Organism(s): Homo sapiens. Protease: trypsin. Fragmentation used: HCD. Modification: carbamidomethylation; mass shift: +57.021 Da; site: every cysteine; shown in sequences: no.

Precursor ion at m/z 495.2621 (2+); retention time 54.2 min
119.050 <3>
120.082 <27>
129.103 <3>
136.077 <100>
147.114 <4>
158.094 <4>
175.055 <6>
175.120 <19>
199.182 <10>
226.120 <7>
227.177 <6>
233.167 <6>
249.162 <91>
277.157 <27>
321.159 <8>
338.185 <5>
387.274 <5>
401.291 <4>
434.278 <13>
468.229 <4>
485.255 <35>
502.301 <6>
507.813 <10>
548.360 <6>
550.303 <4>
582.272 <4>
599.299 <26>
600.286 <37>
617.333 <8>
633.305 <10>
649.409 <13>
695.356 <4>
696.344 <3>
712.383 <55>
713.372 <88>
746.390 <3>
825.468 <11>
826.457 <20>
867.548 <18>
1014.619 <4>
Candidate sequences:
#1 YLIN(+0.98)FYR (0.99)
Chemical formula: C49H68N10O12
Calculated monoisotopic mass: 988.5018 Da
Order not shown by the fragments: none
Ions assigned: {"175.120": "y1", "338.185": "y2", "485.255": "y3", "600.286": "y4", "713.372": "y5", "826.457": "y6", "277.157": "b2", "158.094": "y1-NH3", "321.159": "y2-NH3", "468.229": "y3-NH3", "582.272": "y4-H2O", "696.344": "y5-NH3", "249.162": "a2", "199.182": "internal-LI-CO", "227.177": "internal-LI", "120.082": "Imm-F", "136.077": "Imm-Y"}